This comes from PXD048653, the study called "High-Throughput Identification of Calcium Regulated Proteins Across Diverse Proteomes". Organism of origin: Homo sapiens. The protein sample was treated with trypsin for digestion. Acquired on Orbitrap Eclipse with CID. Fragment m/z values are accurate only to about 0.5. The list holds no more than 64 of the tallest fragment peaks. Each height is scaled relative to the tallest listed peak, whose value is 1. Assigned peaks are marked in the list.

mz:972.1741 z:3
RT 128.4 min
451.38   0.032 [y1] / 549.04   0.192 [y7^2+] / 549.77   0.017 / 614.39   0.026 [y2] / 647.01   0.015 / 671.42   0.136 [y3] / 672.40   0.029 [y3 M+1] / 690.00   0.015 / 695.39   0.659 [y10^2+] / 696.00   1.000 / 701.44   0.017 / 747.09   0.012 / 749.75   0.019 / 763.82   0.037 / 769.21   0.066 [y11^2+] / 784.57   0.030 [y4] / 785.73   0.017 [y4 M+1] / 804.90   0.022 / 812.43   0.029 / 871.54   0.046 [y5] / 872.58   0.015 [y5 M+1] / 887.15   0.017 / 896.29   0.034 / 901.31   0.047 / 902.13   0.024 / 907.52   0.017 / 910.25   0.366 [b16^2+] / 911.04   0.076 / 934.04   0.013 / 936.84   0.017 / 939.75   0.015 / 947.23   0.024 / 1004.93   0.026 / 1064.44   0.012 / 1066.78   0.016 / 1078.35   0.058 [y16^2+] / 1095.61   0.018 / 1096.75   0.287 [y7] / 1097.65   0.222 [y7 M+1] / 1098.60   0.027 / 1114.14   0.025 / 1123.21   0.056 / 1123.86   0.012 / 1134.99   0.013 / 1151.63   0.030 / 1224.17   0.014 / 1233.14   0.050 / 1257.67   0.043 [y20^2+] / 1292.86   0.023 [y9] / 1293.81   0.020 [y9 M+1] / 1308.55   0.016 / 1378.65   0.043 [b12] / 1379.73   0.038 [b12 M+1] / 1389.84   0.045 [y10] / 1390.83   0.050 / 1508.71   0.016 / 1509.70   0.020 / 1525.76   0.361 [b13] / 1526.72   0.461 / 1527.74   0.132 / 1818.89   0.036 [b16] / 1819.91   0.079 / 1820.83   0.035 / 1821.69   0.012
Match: C[Carbamidomethyl]LQSGTLFRDEAFPPVPQSLGYK[TMTpro]
ID confidence: 99%
PTMs: carbamidomethylation on C1 and a TMTpro tag on K23
Matched intensity: 52%
Cleavages seen: 11 of 22
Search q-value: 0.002
Organism: Homo sapiens
Residues whose order the peaks leave open: C1-Q3, S4-L7, F8-A12, P15-V16, P17-Q18